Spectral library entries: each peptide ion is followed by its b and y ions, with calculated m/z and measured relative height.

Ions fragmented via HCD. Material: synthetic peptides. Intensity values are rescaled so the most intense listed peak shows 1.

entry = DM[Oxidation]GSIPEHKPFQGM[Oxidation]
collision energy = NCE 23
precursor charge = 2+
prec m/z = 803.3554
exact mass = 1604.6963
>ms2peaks
166.053/0.05 y1
263.070/0.05 b2
320.091/0.08 b3
407.123/0.22 b4
520.207/0.16 b5
543.755/0.15 y9^2+
595.254/0.18 y5
600.298/0.12 y10^2+
672.324/0.21 y12^2+
692.322/0.14 b12^2+
720.832/0.07 b13^2+
723.349/0.09 y6
745.842/0.41 y13^2+
860.408/0.07 y7
883.361/0.05 b8
1011.456/0.06 b9
1086.504/1.00 y9
//

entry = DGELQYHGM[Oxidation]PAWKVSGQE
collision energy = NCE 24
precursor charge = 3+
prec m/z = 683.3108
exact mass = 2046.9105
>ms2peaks
148.060/0.62 y1
173.056/0.24 b2
276.119/0.05 y2
302.098/0.80 b3
415.182/0.19 b4
420.173/0.05 y4
501.256/0.31 y9^2+
524.214/0.23 b9^2+
543.241/0.06 b5
608.259/0.15 b11^2+
647.336/0.18 y6
671.814/0.23 y12^2+
753.346/0.52 y13^2+
817.375/0.58 y14^2+
833.415/0.41 y7
873.917/1.00 y15^2+
886.907/0.08 b16^2+
904.452/0.05 y8
938.438/0.11 y16^2+
950.936/0.16 b17^2+
1001.505/0.27 y9
1047.420/0.22 b9
1215.510/0.05 b11
//

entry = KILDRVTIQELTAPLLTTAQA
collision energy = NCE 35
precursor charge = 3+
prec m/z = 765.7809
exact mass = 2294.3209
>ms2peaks
218.114/0.36 y2
242.186/0.02 b2
289.151/0.07 y3
390.198/0.04 y4
413.761/0.01 b7^2+
470.297/0.04 b4
470.303/0.04 b8^2+
491.246/0.02 y5
534.332/0.07 b9^2+
598.854/0.26 b10^2+
655.396/0.24 b11^2+
705.919/0.29 b12^2+
741.438/1.00 b13^2+
789.964/0.25 b14^2+
826.515/0.07 b7
846.506/0.50 b15^2+
903.048/0.08 b16^2+
939.599/0.08 b8
953.572/0.03 b17^2+
986.552/0.02 y10
1067.657/0.06 b9
1196.700/0.08 b10
1309.784/0.06 b11
1410.832/0.03 b12
1481.869/0.09 b13
//

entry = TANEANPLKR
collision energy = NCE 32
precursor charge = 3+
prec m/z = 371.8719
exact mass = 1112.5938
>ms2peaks
173.092/0.23 b2
175.119/0.48 y1
257.179/0.17 y4^2+
287.135/0.03 b3
303.214/0.15 y2
314.200/0.07 y5^2+
349.719/0.03 y6^2+
414.240/0.03 y7^2+
416.178/0.02 b4
416.298/0.15 y3
471.262/0.04 y8^2+
506.780/0.01 y9^2+
513.351/1.00 y4
627.394/0.43 y5
698.431/0.56 y6
827.473/0.15 y7
//

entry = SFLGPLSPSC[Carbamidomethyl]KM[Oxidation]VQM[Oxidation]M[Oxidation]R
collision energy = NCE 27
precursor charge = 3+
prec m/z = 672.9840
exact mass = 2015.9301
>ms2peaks
175.119/0.03 y1
235.108/0.55 b2
348.192/0.10 b3
405.213/0.06 b4
422.180/0.01 y6^2+
469.190/0.01 y3
597.248/0.03 y4
609.759/0.02 y9^2+
658.285/0.37 y10^2+
696.317/0.02 y5
701.801/0.33 y11^2+
702.382/0.02 b7
758.343/0.08 y12^2+
774.881/0.27 b14^2+
806.869/0.57 y13^2+
835.380/1.00 y14^2+
843.352/0.01 y6
891.922/0.41 y15^2+
971.447/0.01 y7
1315.562/0.03 y10
//

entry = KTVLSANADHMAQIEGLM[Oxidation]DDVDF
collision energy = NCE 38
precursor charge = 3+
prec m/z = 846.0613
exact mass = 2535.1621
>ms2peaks
166.086/1.00 y1
230.150/0.14 b2
281.113/0.58 y2
329.218/0.11 b3
380.182/0.02 y3
442.302/0.13 b4
519.272/0.45 b10^2+
529.334/0.05 b5
584.793/0.24 b11^2+
600.372/0.06 b6
620.311/0.44 b12^2+
684.340/0.76 b13^2+
714.414/0.03 b7
740.882/0.14 b14^2+
785.452/0.04 b8
805.404/0.06 b15^2+
833.914/0.16 b16^2+
890.457/0.03 b17^2+
900.479/0.23 b9
927.376/0.04 y8
1037.537/0.12 b10
1168.578/0.07 b11
1239.615/0.13 b12
1367.674/0.04 b13
//

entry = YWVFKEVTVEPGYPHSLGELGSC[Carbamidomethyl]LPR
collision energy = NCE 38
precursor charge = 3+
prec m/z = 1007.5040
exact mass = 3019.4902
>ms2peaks
175.119/0.08 y1
272.172/0.14 y2
350.150/1.00 b2
385.256/0.04 y3
449.218/0.20 b3
545.286/0.05 y4
596.287/0.04 b4
632.318/0.04 y5
663.335/0.10 y12^2+
689.340/0.15 y6
711.862/0.12 y13^2+
724.382/0.03 b5
793.393/0.02 y14^2+
802.424/0.18 y7
853.424/0.08 b6
870.430/0.11 y16^2+
931.467/0.06 y8
952.493/0.04 b7
988.488/0.37 y9
1053.540/0.03 b8
1101.572/0.23 y10
1188.604/0.50 y11
1281.651/0.02 b10
1325.663/0.14 y12
1422.716/0.37 y13
1423.697/0.26 b25^2+
1642.801/0.02 y15
1739.853/0.14 y16
1868.896/0.03 y17
//

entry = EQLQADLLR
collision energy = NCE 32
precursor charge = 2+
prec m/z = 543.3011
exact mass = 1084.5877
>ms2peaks
175.119/0.24 y1
258.108/0.45 b2
258.661/0.01 y4^2+
288.203/0.17 y2
358.208/0.03 y6^2+
371.193/0.05 b3
401.287/0.44 y3
414.751/0.04 y7^2+
478.780/0.01 y8^2+
516.314/0.40 y4
587.351/1.00 y5
685.315/0.01 b6
715.410/0.72 y6
828.494/0.66 y7
956.552/0.01 y8
//

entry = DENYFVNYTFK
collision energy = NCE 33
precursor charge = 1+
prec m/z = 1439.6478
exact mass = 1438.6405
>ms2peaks
147.113/0.10 y1
245.077/0.29 b2
294.181/0.28 y2
359.120/1.00 b3
395.229/0.33 y3
522.183/1.00 b4
558.292/0.52 y4
669.251/0.50 b5
672.335/0.82 y5
768.320/0.27 b6
771.404/0.40 y6
882.363/0.06 b7
918.472/0.22 y7
1045.426/0.12 b8
1081.535/0.05 y8
//

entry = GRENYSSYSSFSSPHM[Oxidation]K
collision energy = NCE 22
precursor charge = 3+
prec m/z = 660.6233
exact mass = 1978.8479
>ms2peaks
147.113/0.12 y1
294.148/0.43 y2
351.666/0.13 y6^2+
425.200/0.12 y7^2+
468.716/0.31 y8^2+
512.232/0.43 y9^2+
522.723/0.30 b9^2+
528.260/0.57 y4
593.763/0.11 y10^2+
615.292/0.48 y5
639.773/0.27 b11^2+
683.289/0.40 b12^2+
702.324/1.00 y6
794.343/0.29 b7
843.861/0.46 b15^2+
849.392/0.55 y7
936.424/0.47 y8
957.406/0.43 b8
1023.456/0.37 y9
1044.438/0.16 b9
1131.470/0.34 b10
//

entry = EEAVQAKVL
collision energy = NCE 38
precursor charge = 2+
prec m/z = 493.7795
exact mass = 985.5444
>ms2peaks
132.102/1.00 y1
231.170/0.27 y2
259.092/0.64 b2
330.130/0.33 b3
359.265/0.43 y3
430.302/0.39 y4
558.361/0.22 y5
628.294/0.11 b6
857.509/0.08 y8
//